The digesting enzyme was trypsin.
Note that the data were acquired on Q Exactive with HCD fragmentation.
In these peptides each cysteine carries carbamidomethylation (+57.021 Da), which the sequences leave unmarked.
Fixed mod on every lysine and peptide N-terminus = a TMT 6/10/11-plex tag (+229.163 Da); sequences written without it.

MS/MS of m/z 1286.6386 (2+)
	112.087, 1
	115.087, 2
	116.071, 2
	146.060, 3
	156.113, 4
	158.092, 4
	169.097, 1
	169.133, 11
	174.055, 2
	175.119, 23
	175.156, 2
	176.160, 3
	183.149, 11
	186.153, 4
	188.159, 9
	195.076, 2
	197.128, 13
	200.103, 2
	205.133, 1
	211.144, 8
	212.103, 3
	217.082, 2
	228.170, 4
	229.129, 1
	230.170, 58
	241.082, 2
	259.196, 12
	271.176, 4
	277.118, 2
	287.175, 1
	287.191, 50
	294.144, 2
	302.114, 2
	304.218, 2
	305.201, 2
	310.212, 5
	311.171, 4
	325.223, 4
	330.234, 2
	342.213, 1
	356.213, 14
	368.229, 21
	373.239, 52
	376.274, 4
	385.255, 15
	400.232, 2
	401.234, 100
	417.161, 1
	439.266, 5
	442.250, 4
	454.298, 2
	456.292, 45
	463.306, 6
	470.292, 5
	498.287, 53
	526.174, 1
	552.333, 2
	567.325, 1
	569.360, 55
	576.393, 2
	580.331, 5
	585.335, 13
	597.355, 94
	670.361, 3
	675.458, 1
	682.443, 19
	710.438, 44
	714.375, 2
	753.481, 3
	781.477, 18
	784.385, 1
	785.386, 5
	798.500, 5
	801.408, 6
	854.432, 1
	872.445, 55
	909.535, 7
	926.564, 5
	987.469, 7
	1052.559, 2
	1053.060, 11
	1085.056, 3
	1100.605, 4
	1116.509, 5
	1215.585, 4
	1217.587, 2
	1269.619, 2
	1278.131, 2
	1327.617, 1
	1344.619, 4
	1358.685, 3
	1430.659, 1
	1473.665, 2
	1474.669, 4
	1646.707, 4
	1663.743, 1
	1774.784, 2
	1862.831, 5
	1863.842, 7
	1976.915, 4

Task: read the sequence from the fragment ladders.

The neutral mass calculated from the precursor m/z 1286.6386 and charge 2+ is 2571.263 Da.

y ions in order from the C-terminus, measured from water plus a proton (19.018):
y1 175.119: +156.101 = R
y3 385.255: +210.136 = a gap (could be L/I + P, in either order)
y4 456.292: +71.037 = A
y5 585.335: +129.043 = E
y6 714.375: +129.040 = E
y7 801.408: +87.033 = S
y8 872.445: +71.037 = A
y9 987.469: +115.024 = D
y10 1116.509: +129.040 = E
y11 1215.585: +99.076 = V
y12 1344.619: +129.034 = E
y13 1473.665: +129.046 = E
y14 1663.743: +190.078 = W(+3.99)
y16 1862.831: +199.088 = a gap (could be A + Q, in either order)
From the last y ion to the whole peptide (MH+): 709.44 = a stretch that the mass alone does not identify

b series, read from the N-terminus, starting from a proton (1.007):
b1 287.191: +286.184 = G with the terminal +229.16
b2 401.234: +114.043 = N
b3 498.287: +97.053 = P
b4 597.355: +99.068 = V
b5 710.438: +113.083 = L/I
b6 781.477: +71.039 = A
b7 909.535: +128.058 = Q

Partial sequence: GNPVLAQW(kyn)EEVEDASEEA[210.136 Da]R. Any L could be I.

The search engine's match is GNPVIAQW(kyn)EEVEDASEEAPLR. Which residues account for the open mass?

Gap 210.136 -> PL (210.137)
The whole peptide comes to 2571.266 Da, against 2571.263 measured.

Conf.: 0.90
Peak labels: 112.087 is Imm-R-NH3; 158.092 is y(1)-NH3; 169.097 is internal AP; 169.133 is internal PV-CO; 175.119 is y(1); 183.149 is internal PL-CO; 197.128 is internal PV; 200.103 is internal AQ; 211.144 is internal PL; 212.103 is internal NP; 217.082 is internal SE; 230.170 is whole tag; 259.196 is a(1); 271.176 is y(2)-NH3; 287.191 is b(1); 310.212 is internal PVI; 311.171 is internal NPV; 368.229 is y(3)-NH3; 373.239 is a(2); 385.255 is y(3); 401.234 is b(2); 417.161 is internal ASEE; 439.266 is y(4)-NH3; 456.292 is y(4); 470.292 is a(3); 498.287 is b(3); 567.325 is y(5)-H2O; 569.360 is a(4); 580.331 is b(4)-NH3; 585.335 is y(5); 597.355 is b(4); 682.443 is a(5); 710.438 is b(5); 714.375 is y(6); 753.481 is a(6); 781.477 is b(6); 784.385 is y(7)-NH3; 801.408 is y(7); 854.432 is y(8)-H2O; 872.445 is y(8); 909.535 is b(7); 987.469 is y(9); 1116.509 is y(10); 1215.585 is y(11); 1278.131 is parent-NH3^2; 1344.619 is y(12); 1473.665 is y(13); 1646.707 is y(14)-NH3; 1663.743 is y(14); 1774.784 is y(15)-NH3; 1862.831 is y(16); 1863.842 is y(16) 13C